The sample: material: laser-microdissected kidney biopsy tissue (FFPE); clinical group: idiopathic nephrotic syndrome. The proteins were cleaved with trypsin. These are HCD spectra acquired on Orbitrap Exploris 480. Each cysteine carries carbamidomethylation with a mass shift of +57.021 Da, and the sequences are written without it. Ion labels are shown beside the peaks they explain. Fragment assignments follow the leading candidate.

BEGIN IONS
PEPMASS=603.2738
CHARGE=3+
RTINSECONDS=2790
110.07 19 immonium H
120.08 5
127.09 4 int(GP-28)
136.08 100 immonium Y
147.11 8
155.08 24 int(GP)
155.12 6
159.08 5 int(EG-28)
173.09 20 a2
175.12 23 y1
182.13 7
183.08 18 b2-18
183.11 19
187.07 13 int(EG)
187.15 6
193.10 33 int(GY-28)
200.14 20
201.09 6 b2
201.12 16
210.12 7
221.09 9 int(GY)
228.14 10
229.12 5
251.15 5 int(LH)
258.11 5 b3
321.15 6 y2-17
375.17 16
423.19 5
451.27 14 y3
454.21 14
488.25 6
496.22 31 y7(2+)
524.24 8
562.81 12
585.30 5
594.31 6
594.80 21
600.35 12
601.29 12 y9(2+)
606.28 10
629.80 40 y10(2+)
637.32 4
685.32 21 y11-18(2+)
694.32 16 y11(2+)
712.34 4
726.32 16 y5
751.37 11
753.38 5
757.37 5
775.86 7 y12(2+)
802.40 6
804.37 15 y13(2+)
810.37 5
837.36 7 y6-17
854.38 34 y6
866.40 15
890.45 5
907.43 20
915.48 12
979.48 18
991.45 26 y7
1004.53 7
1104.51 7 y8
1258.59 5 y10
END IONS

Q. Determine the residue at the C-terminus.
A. Arginine (R).

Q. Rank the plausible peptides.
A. EAGYEGPLHQCDIYR
Estimated confidence: confident, 99%
Next best: n/a

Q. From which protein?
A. Angiotensin-converting enzyme (ACE, P12821), residues 547 to 561.

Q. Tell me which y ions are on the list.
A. y1, y3, y5, y6, y7, y8, y9, y10, y11, y12 and y13.

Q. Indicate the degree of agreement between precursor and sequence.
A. The m/z calculates to 603.2738, so the error is 0.0 ppm.